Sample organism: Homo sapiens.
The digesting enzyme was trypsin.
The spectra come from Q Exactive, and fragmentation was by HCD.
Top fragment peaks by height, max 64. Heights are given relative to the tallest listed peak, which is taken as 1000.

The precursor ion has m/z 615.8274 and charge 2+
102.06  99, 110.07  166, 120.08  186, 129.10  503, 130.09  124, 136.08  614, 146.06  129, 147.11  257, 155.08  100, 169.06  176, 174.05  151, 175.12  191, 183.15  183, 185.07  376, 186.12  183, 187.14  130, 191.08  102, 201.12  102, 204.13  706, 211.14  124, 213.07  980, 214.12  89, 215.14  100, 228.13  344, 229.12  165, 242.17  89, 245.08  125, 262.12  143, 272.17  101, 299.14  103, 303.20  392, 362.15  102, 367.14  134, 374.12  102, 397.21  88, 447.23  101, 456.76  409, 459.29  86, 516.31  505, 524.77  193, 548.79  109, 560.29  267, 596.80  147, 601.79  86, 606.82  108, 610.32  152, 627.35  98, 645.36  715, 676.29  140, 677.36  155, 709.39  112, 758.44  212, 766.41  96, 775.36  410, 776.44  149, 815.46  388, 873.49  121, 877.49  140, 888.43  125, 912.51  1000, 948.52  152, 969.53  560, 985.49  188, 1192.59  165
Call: AW(+3.99)GPGLEGGVVGK
Chance of being right: 90%
Modifications: oxidation to kynurenine on W2
Formula: C55H87N15O17
Theoretical neutral mass: 1229.6404 Da
Precursor mass error: -0.2 ppm
Bonds covered: 10 of 12
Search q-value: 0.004
Source protein: Filamin-A (FLNA, P21333)
Observed mass: 1229.640 Da
Order taken from the database: A1-W2, G9-V10
Interpreted peaks:
102.06  99 imm E, 110.07  166 ?, 120.08  186 ?, 129.10  503 y1-H2O, 130.09  124 y1-NH3, 136.08  614 ?, 146.06  129 ?, 147.11  257 y1, 155.08  100 ?, 169.06  176 ?, 174.05  151 ?, 175.12  191 ?, 183.15  183 ?, 185.07  376 ?, 186.12  183 y2-H2O, 187.14  130 ?, 191.08  102 ?, 201.12  102 ?, 204.13  706 y2, 211.14  124 ?, 213.07  980 ?, 214.12  89 internal GGV, 215.14  100 ?, 228.13  344 ?, 229.12  165 ?, 242.17  89 ?, 245.08  125 ?, 262.12  143 b2, 272.17  101 ?, 299.14  103 ?, 303.20  392 y3, 362.15  102 ?, 367.14  134 ?, 374.12  102 ?, 397.21  88 internal PGLE, 447.23  101 ?, 456.76  409 y10++, 459.29  86 y5, 516.31  505 y6, 524.77  193 ?, 548.79  109 ?, 560.29  267 ?, 596.80  147 ?, 601.79  86 ?, 606.82  108 p-H2O++, 610.32  152 ?, 627.35  98 y7-H2O, 645.36  715 y7, 676.29  140 ?, 677.36  155 ?, 709.39  112 ?, 758.44  212 y8, 766.41  96 ?, 775.36  410 ?, 776.44  149 ?, 815.46  388 y9, 873.49  121 ?, 877.49  140 ?, 888.43  125 ?, 912.51  1000 y10, 948.52  152 ?, 969.53  560 y11, 985.49  188 ?, 1192.59  165 ?